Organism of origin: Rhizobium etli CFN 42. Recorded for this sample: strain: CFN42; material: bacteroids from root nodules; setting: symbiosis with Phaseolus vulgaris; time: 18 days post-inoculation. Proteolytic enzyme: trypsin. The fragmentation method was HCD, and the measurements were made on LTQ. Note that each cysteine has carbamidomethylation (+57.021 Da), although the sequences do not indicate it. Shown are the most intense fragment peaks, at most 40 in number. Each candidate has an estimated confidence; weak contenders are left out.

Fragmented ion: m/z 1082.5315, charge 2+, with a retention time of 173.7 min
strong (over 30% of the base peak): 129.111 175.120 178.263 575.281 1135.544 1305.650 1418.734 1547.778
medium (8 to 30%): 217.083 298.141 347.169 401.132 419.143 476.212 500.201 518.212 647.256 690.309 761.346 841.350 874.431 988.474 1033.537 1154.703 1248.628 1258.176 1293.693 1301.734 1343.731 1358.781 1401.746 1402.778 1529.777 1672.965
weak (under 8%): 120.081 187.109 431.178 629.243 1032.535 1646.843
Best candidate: VSESDVELGIFNIADVEGDR
Confidence: 99%
Modified residues: none
Molecular formula: C92H146N24O36
Calculated monoisotopic mass: 2163.0332 Da
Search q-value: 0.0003
Neutral mass: 2163.048 Da
Stretches of unproven order: V1-S2, E3-D5, G18-D19
Explained peaks:
mz,ion
120.081,immonium F
175.120,y1
187.109,b2
217.083,SE internal
298.141,b3-H2O
347.169,y3
419.143,SESD internal
431.178,ESDV internal
476.212,y4
500.201,b5-H2O
518.212,b5
575.281,y5
690.309,y6
761.346,y7
874.431,y8
988.474,y9
1135.544,y10
1248.628,y11
1305.650,y12
1418.734,y13
1529.777,y14-H2O
1547.778,y14
1646.843,y15